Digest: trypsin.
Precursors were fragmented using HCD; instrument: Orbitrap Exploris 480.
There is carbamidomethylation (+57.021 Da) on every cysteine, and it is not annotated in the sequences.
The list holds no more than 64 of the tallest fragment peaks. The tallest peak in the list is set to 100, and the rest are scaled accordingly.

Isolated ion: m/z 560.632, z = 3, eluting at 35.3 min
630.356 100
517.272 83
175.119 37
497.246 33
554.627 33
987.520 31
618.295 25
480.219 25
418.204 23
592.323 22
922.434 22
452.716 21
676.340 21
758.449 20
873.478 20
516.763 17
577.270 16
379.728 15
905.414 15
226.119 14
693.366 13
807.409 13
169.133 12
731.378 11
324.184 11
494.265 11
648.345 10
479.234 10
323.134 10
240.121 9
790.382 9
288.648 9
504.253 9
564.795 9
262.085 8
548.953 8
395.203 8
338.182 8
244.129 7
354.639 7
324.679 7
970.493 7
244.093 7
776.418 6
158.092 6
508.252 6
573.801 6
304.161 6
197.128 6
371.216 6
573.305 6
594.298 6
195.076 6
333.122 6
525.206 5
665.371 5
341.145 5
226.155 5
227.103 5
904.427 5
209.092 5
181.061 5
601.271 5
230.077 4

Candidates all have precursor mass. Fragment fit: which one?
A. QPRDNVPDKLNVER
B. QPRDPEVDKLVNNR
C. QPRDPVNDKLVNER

Candidate C.

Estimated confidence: confident
Assignments:
y1 175.12
y2 304.16
y3 418.20
y4 517.27
y5 630.36
y6 758.45
y6(2+) 379.73
y7 873.48
y8 987.52
y8(2+) 494.27
y10(2+) 592.32
y13(2+) 776.42
b2 226.12
b4 497.25
b5 594.30
b6 693.37
b7 807.41
b8 922.43
y1-NH3 158.09
y6-NH3(2+) 371.22
y8-NH3 970.49
b2-NH3 209.09
b4-H2O 479.23
b4-NH3 480.22
b4-H2O(2+) 240.12
b5-NH3 577.27
b5-H2O(2+) 288.65
b6-NH3 676.34
b6-H2O(2+) 338.18
b7-NH3 790.38
b7-H2O(2+) 395.20
b8-H2O 904.43
b8-NH3 905.41
b8-H2O(2+) 452.72
b9-H2O(2+) 516.76
b10-H2O(2+) 573.31
b10-NH3(2+) 573.80
a6 665.37
parent-H2O(3+) 554.63
internal-PV-CO 169.13
internal-PV 197.13
internal-ND 230.08
internal-NE 244.09
internal-DK 244.13